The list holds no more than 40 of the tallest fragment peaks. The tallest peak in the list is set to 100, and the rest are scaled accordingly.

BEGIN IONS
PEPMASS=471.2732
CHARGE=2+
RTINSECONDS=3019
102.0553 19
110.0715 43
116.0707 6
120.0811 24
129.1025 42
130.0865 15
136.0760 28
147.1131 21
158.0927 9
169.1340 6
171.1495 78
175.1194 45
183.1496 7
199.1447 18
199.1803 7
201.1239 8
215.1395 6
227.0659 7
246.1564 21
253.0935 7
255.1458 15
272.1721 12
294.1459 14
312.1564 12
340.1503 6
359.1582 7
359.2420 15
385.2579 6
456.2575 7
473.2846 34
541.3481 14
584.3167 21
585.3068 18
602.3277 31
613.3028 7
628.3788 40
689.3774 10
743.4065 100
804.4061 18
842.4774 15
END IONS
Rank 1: VVDSGVIPR (prob. 99%)
PTMs: none
Calculated monoisotopic mass: 940.5342 Da
Residues the ladder does not order: G5-V6
Matched peaks: 158.0927 (y1-NH3), 171.1495 (a2), 175.1194 (y1), 199.1447 (b2), 255.1458 (y2-NH3), 272.1721 (y2), 359.1582 (internal VDSG), 385.2579 (y3), 541.3481 (y5), 628.3788 (y6), 743.4065 (y7), 842.4774 (y8)

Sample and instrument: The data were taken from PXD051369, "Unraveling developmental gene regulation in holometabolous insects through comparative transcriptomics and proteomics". The sample was obtained from Bombyx mori. Sample details: material: whole animal; time: pupa, day 3 post-pupation; stage: pupa. Digest: trypsin. Fragmentation was carried out by HCD, with Orbitrap Exploris 480 as the instrument.